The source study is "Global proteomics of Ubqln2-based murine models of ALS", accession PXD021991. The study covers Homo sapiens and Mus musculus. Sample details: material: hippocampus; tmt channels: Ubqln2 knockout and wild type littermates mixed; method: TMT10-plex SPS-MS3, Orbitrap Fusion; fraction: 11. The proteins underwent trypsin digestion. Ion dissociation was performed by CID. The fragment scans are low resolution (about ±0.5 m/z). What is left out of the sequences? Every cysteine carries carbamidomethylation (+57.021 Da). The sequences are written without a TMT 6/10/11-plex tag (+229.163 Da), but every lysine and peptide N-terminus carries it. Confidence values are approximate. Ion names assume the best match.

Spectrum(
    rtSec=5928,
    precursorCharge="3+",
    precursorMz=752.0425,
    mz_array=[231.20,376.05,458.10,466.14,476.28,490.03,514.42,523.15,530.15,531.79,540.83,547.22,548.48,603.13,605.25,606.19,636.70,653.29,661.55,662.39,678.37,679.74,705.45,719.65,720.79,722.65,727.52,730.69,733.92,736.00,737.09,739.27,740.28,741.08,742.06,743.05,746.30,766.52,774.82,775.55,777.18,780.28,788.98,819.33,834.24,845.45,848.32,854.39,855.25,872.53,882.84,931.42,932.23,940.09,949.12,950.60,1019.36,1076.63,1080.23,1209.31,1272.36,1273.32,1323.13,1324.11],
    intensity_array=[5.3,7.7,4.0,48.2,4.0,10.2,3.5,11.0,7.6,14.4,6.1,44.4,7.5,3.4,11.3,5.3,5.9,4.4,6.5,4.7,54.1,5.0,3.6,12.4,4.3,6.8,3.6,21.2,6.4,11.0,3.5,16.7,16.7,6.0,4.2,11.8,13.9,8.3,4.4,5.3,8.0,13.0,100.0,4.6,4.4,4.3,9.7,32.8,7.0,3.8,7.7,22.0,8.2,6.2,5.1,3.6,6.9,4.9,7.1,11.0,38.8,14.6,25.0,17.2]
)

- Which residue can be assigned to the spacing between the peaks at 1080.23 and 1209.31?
  Gap: 129.08 | Match: glutamate (E) | Residue mass: 129.04

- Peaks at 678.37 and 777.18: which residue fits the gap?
  Taking the difference yields 98.81, in agreement with valine (V), residue mass 99.07.

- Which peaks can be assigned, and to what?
  b13^2+ (788.98), y4 (678.37), y7^2+ (466.14), y3 (547.22), b14^2+ (854.39), y7 (931.42), b12-18^2+ or b12-17^2+ (730.69), b12^2+ (739.27), b8-18^2+ (531.79), p-18^3+ (746.30), b13-18^2+ or b13-17^2+ (780.28), b9^2+ (605.25), y8^2+ (523.15), b9 (1209.31), y2 (490.03), b6 (848.32), y7 isotope (932.23), y5 (777.18), b15^2+ (882.84), y1 (376.05), y3-17 (530.15), b8 (1080.23), b16^2+ (940.09), b8^2+ (540.83), y6 (834.24), b14-18^2+ (845.45)

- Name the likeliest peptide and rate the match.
  SDSSLETMENPGVMGNK [very strong]

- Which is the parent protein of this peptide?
  Phosphatidylinositide phosphatase SAC2 (Inpp5f, Q8CDA1, Mus musculus), residues 827 to 843.

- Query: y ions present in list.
  y1, y2, y3, y4, y5, y6, y7 and y8.